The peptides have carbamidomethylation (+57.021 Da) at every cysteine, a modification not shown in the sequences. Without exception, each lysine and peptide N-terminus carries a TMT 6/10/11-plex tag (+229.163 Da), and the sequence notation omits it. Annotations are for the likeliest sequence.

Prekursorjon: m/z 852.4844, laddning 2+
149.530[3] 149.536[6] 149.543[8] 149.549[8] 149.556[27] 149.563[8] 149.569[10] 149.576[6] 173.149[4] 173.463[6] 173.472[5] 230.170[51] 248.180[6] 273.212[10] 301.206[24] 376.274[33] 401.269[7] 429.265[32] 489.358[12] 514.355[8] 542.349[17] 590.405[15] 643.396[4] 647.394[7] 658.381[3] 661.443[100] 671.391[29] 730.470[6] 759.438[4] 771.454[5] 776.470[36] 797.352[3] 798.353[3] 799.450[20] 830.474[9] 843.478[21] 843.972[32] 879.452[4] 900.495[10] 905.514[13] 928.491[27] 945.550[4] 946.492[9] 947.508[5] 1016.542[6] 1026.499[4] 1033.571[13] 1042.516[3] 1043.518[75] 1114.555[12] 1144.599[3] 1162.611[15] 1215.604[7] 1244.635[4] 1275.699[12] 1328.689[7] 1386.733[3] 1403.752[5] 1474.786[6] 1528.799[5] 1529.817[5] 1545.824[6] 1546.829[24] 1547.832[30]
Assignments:
y1	376.274
y2	489.358
y3	590.405
y4	661.443
y5	776.470
y6	905.514
y7	1033.571
y8	1162.611
y9	1275.699
y10	1403.752
b1	301.206
b2	429.265
b3	542.349
b4	671.391
b5	799.450
b6	928.491
b7	1043.518
b8	1114.555
b9	1215.604
b10	1328.689
y5-NH3	759.438
y7-NH3	1016.542
y8-H2O	1144.599
y10-NH3	1386.733
b7-NH3	1026.499
a1	273.212
a2	401.269
a3	514.355
a4	643.396
a5	771.454
a6	900.495
p-H2O^2	843.478
p-NH3^2	843.972
whole tag	230.170
Sequences that fit:
* AQLEQEN[Deamidated]ATLK: 0.99
PTMs: deamidation on N7
Molecular formula: C68[13C]8H128N16[15N]2O25
Mass error: +2.1 ppm
Share of listed intensity explained: 74%
Cleavages seen: 10 of 10
Protein match: Putative microtubule binding protein (CTHT_0022150, G0S410)
Species: Chaetomium thermophilum
Observed mass: 1702.954 Da
Residues the ladder does not order: none

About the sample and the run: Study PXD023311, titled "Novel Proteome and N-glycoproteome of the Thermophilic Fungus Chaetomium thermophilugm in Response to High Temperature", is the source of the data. The sample was taken from Thermochaetoides thermophila. Sample conditions: strain: CGMCC 3.17990; material: mycelium; medium: CCM medium; time: 3 days growth; temperature: 30, 50 and 55 °C mixed in one TMT set; fraction: 5. The protease here was trypsin. Instrument and fragmentation method: Q Exactive Plus, HCD.